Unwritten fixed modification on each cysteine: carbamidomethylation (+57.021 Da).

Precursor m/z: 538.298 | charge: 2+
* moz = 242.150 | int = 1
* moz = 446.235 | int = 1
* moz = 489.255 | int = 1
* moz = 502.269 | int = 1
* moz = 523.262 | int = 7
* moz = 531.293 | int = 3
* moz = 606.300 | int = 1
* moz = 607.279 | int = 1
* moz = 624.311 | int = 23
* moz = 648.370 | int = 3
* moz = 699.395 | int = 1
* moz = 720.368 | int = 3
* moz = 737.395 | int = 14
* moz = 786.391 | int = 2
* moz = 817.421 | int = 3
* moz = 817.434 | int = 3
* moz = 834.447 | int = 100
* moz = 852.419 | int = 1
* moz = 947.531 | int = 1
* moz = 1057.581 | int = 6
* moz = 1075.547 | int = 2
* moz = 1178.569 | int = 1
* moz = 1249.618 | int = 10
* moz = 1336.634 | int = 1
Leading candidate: QLPITNFSR (confidence 0.99)
Modifications: none | Formula: C48H78N14O14 | Cleavages seen: 5 of 8 | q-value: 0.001 | Source protein: Filamin-A (FLNA, P21333) | Protein positions: 182-190 | Observed mass: 1074.581 Da | Order taken from the database: N6-R9
Annotated peaks: b2 242.150 | y4 523.262 | y5-H2O 606.300 | y5-NH3 607.279 | y5 624.311 | y6-NH3 720.368 | y6 737.395 | y7-NH3 817.421 | y7 834.447 | y8 947.531

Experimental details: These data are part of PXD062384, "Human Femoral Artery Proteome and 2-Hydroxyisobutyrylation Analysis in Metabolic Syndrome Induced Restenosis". Taxonomy: Homo sapiens. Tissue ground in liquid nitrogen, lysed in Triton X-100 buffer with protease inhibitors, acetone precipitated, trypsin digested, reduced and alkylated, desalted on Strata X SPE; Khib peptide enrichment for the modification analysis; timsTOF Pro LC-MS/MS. Digested with trypsin. Spectrometer: timsTOF Pro. Processing: isotope clusters collapsed and converted to charge 1; other peaks left as measured.